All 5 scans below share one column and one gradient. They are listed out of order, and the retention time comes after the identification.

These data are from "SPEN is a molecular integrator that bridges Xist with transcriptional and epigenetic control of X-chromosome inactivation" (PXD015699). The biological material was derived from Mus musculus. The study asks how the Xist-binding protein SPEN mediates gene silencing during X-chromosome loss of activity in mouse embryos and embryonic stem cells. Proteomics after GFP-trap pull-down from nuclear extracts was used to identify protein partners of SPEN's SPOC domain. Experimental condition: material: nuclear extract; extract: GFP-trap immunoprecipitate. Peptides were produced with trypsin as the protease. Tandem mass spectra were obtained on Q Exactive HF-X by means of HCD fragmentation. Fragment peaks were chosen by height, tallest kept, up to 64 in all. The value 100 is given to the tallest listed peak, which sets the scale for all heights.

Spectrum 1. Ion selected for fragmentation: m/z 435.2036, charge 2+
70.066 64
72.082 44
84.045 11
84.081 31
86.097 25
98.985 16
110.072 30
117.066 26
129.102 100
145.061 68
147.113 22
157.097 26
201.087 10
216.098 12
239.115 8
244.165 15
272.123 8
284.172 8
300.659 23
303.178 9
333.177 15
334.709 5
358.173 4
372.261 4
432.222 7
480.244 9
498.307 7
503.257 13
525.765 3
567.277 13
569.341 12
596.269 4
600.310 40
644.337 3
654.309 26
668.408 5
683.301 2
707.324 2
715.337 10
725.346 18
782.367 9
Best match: SGASSFGEK - confident, 99%
Annotated peaks:
m/z 84.045: imm(E-H2O)
m/z 84.081: imm(K-NH3)
m/z 117.066: a2
m/z 129.102: y1-H2O
m/z 145.061: b2
m/z 147.113: y1
m/z 216.098: b3
m/z 333.177: y3
m/z 480.244: y4
m/z 567.277: y5
m/z 654.309: y6
m/z 725.346: y7
m/z 782.367: y8
RT: 20.7 min

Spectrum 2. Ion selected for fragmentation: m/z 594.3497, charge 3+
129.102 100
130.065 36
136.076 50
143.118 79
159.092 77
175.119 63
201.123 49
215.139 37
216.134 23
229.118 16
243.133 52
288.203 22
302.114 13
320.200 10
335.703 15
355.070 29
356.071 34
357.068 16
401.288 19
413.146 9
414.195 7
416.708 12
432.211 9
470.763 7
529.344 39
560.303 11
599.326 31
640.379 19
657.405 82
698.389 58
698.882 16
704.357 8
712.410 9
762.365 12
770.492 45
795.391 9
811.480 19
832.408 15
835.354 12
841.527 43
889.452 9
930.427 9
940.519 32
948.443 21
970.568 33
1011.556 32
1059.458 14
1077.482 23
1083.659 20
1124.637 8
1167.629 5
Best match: VNRQTVLEALQQLIR - confident, 99%
Annotated peaks:
m/z 175.119: y1
m/z 201.123: internal TV
m/z 215.139: internal LE-CO
m/z 243.133: internal LE
m/z 288.203: y2
m/z 401.288: y3
m/z 470.763: b8++
m/z 529.344: y4
m/z 599.326: b5
m/z 640.379: y5-NH3
m/z 657.405: y5
m/z 698.389: b6
m/z 770.492: y6
m/z 811.480: b7
m/z 841.527: y7
m/z 940.519: b8
m/z 970.568: y8
m/z 1011.556: b9
m/z 1083.659: y9
m/z 1124.637: b10
RT: 81.3 min

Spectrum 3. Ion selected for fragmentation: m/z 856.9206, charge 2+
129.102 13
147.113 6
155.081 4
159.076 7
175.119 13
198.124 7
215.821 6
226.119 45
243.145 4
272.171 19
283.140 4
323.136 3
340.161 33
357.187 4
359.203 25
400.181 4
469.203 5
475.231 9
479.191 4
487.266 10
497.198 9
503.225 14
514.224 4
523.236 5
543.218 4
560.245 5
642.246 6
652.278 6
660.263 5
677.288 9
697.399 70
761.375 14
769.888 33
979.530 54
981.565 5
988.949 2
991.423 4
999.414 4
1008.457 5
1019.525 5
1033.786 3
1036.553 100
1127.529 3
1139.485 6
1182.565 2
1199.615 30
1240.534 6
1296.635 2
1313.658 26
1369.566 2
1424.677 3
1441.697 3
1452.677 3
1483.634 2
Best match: SSPQNYGPGQPLQSPR - confident, 99%
Annotated peaks:
m/z 155.081: internal GP
m/z 175.119: y1
m/z 198.124: internal PQ-CO
m/z 226.119: internal PQ
m/z 272.171: y2
m/z 283.140: internal PGQ
m/z 340.161: internal PQN
m/z 359.203: y3
m/z 400.181: b4
m/z 487.266: y4
m/z 497.198: b5-NH3
m/z 503.225: internal PQNY
m/z 514.224: b5
m/z 560.245: internal PQNYG
m/z 660.263: b6-NH3
m/z 677.288: b6
m/z 697.399: y6
m/z 761.375: y14-NH3++
m/z 769.888: y14++
m/z 979.530: y9
m/z 999.414: b10-NH3
m/z 1019.525: y10-NH3
m/z 1036.553: y10
m/z 1199.615: y11
m/z 1296.635: y12-NH3
m/z 1313.658: y12
Likely also present: SAANETMQDIESSDSK [z=2] - y1 147.113, b2 159.076, y5 523.236, y6 652.278, y10 1139.485, y11 1240.534
RT: 38.9 min

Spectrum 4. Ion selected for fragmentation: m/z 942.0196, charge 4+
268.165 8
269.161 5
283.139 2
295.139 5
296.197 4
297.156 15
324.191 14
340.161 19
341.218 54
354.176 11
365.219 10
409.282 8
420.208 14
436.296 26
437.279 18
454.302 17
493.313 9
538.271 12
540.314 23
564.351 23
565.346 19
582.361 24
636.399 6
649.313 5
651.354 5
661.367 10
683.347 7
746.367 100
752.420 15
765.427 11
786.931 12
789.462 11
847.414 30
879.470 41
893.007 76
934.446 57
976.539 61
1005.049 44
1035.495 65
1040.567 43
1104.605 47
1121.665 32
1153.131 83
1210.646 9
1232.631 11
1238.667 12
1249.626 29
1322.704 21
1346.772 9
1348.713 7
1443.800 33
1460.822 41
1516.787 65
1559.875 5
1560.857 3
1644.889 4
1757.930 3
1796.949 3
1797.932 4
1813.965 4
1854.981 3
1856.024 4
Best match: QLVLQPVKGSAPAGNPGAAGPPLKPAVTLTSTPTQGESK - confident, 99%
Annotated peaks:
m/z 268.165: internal PAV
m/z 297.156: internal APAG
m/z 324.191: b3-NH3
m/z 340.161: internal PAGN
m/z 341.218: b3
m/z 354.176: internal PGAAG
m/z 365.219: internal GPPL
m/z 420.208: y4
m/z 436.296: b4-H2O
m/z 437.279: b4-NH3
m/z 454.302: b4
m/z 540.314: internal PVKGSA
m/z 564.351: b5-H2O
m/z 582.361: b5
m/z 649.313: y6
m/z 651.354: y19+++
m/z 746.367: y7
m/z 847.414: y8
m/z 934.446: y9
m/z 976.539: y19++
m/z 1005.049: y20++
m/z 1035.495: y10
m/z 1040.567: y21++
m/z 1104.605: y23++
m/z 1121.665: b11
m/z 1153.131: y24++
m/z 1238.667: y26++
m/z 1249.626: y12
m/z 1322.704: y28++
m/z 1346.772: b14
m/z 1443.800: b15-NH3
m/z 1460.822: b15
m/z 1516.787: y15
m/z 1644.889: y16
m/z 1796.949: b20-NH3
RT: 59.1 min

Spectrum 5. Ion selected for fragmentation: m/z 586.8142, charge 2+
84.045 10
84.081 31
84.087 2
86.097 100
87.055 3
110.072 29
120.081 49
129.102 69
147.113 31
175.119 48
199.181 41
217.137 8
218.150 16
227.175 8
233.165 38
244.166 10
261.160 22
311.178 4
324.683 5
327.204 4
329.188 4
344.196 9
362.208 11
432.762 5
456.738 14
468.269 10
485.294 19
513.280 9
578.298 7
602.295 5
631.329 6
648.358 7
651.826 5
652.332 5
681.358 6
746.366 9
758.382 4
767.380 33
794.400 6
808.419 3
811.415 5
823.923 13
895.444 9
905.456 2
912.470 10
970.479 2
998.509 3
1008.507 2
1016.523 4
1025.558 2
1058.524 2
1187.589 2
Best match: FLTYYPGRR - confident, 99%
Annotated peaks:
m/z 86.097: imm(L/I)
m/z 120.081: imm(F)
m/z 175.119: y1
m/z 233.165: a2
m/z 261.160: b2
m/z 324.683: y5++
m/z 344.196: b3-H2O
m/z 362.208: b3
m/z 456.738: y7++
m/z 468.269: y4-NH3
m/z 485.294: y4
m/z 513.280: y8++
m/z 578.298: p-NH3++
m/z 631.329: y5-NH3
m/z 648.358: y5
m/z 767.380: b6-H2O
m/z 794.400: y6-NH3
m/z 811.415: y6
m/z 895.444: y7-NH3
m/z 912.470: y7
m/z 998.509: b8
m/z 1025.558: y8
RT: 37.2 min